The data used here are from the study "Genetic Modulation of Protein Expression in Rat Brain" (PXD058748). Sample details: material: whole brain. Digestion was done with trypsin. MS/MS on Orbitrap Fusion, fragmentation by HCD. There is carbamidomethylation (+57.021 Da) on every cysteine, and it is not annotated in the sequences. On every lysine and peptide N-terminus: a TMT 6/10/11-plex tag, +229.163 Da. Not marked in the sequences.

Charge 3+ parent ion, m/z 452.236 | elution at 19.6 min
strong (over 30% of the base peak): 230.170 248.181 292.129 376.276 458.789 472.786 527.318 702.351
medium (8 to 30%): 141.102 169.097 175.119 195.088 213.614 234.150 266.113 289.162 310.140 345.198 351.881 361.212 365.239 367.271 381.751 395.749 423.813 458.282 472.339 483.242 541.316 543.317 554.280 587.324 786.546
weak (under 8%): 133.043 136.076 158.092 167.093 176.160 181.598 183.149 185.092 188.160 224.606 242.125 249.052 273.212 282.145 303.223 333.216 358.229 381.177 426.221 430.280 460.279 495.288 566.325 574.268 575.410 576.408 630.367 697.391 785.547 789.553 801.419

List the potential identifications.
DLEDVAGHGGR
Est. probability: 99%
Next best: n/a

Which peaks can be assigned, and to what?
[(158.092, "y1-NH3"), (175.119, "y1"), (213.614, "y4 2+"), (230.170, "intact tag"), (242.125, "y5 2+"), (289.162, "y3"), (345.198, "b1"), (426.221, "y4"), (458.282, "b2"), (483.242, "y5"), (554.280, "y6"), (587.324, "b3"), (702.351, "b4"), (801.419, "b5")]

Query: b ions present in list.
b1, b2, b3, b4 and b5.

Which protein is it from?
Cd99 protein (Cd99, B4F7A5), residues 97 to 107.

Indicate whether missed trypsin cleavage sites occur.
It has none.

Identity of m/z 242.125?
m/z 242.125: y5 2+, the last 5 residues (GHGGR), charge 2+.